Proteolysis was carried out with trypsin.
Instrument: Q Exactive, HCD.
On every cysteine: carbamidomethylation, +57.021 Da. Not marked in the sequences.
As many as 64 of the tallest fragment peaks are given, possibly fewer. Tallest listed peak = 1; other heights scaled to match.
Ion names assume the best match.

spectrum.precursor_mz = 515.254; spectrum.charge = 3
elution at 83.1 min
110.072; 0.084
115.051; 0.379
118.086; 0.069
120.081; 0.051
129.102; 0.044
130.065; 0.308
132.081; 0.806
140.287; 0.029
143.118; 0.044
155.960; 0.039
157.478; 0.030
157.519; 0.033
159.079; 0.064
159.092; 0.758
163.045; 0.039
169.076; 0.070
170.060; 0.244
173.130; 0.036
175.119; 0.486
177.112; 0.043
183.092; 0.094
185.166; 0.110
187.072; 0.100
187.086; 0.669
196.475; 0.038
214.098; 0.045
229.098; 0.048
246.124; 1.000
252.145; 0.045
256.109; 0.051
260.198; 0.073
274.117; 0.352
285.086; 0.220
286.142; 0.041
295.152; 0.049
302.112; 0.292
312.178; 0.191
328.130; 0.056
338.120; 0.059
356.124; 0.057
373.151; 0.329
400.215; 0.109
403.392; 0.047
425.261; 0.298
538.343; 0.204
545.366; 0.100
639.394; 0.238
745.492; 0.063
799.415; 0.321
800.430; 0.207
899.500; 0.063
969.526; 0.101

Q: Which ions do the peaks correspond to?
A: [(246.124, "a2"), (159.092, "Imm-W"), (175.119, "y1"), (274.117, "b2"), (373.151, "int. WDA"), (799.415, "y6"), (425.261, "y3"), (302.112, "int. WD"), (639.394, "y5"), (538.343, "y4"), (312.178, "y2"), (400.215, "y6²⁺"), (969.526, "y8"), (187.072, "int. DA"), (110.072, "Imm-H"), (256.109, "b2-H2O"), (295.152, "y2-NH3")]

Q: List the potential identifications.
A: SWWDAVCTLIHR
Match probability: 98%